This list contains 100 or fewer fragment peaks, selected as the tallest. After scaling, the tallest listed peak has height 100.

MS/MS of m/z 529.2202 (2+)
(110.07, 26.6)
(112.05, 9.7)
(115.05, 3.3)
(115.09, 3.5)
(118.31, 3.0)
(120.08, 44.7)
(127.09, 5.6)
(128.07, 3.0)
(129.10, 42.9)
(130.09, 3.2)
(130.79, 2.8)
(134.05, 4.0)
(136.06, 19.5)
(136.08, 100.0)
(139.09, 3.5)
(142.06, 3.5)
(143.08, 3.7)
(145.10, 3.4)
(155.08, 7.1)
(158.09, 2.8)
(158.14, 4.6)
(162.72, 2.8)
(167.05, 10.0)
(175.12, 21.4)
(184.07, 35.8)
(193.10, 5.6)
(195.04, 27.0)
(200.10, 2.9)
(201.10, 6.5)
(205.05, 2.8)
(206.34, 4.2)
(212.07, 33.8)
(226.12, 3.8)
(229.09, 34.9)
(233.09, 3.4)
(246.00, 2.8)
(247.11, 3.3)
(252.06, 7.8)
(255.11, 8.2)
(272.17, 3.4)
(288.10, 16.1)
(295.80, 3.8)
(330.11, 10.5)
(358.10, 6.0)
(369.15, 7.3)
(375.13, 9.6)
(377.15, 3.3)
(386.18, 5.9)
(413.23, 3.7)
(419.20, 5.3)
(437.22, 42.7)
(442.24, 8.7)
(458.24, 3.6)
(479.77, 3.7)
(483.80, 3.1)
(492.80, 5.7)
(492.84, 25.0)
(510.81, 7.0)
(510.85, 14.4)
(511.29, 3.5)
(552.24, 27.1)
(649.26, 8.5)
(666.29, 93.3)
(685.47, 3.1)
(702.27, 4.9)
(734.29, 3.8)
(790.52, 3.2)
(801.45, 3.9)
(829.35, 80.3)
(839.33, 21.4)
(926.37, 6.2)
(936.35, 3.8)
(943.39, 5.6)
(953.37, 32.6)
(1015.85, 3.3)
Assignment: NNYNDRFD
Estimated confidence: 99%
Next best: none found
Modified residues: none
Share of listed intensity explained: 50%
Backbone bonds with an ion: 6 of 7
Taxon: Exaiptasia diaphana
Peptide ends: one end was not made by the enzyme
Residues the ladder does not order: R6-F7
Annotation:
m/z 120.08: imm F
m/z 134.05: y1+
m/z 136.08: imm Y
m/z 201.10: a2+
m/z 212.07: b2-NH3+
m/z 229.09: b2+
m/z 375.13: b3-NH3+
m/z 386.18: NDR internal
m/z 419.20: y3-H2O+
m/z 437.22: y3+
m/z 552.24: y4+
m/z 649.26: y5-NH3+
m/z 666.29: y5+
m/z 829.35: y6+
m/z 926.37: y7-NH3+
m/z 943.39: y7+

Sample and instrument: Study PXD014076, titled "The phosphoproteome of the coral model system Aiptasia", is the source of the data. The biological material was derived from Exaiptasia diaphana. Experimental condition: material: whole anemones; extract: TiO2 phosphopeptide enrichment after high pH fractionation. Digestion of the proteins employed trypsin. The software merged each recognised isotope cluster into one peak at charge 1.